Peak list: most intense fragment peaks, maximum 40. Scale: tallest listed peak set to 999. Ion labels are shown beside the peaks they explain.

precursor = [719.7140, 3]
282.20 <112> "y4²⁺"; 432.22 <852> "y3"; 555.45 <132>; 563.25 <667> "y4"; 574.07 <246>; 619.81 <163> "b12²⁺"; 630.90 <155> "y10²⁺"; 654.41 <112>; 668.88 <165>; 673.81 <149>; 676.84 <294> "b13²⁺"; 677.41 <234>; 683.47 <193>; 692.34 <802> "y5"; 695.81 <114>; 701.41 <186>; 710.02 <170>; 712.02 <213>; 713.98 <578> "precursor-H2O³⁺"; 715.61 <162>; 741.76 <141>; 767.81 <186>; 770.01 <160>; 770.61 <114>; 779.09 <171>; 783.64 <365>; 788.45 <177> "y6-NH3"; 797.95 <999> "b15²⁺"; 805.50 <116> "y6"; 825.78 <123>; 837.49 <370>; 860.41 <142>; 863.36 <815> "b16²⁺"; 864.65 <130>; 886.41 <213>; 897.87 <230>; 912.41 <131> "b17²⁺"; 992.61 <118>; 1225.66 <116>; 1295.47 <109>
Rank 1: AKLEALVGDLLDNLEMPC[+57.0215]R
How sure: very likely, 90%
Other possibilities: none in contention
Theoretical neutral mass: 2156.0970 Da; Mass error: +10.7 ppm; Explained intensity: 55%; Backbone bonds with an ion: 7 of 18; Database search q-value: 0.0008; Observed mass: 2156.120 Da; Residues whose order the peaks leave open: A1-D9, L10-D12, C18-R19

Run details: Sample organism: Desulfonema magnum str. Montpellier. Cell pellets lysed in urea/thiourea buffer, reduced, alkylated, in-solution trypsin digest (1 µg); nanoLC trap-column with 25 cm C18 column, 240 min gradient; captive spray ESI, amaZon speed ETD ion trap, positive mode, top-20 MS/MS. Sample conditions: material: cells; medium: benzoate; extract: whole-cell lysate, in-solution tryptic digest (shotgun). Proteins were digested with trypsin. Acquisition was done on Bruker Daltonics amaZon series. Fragment tolerance: 0.5 m/z.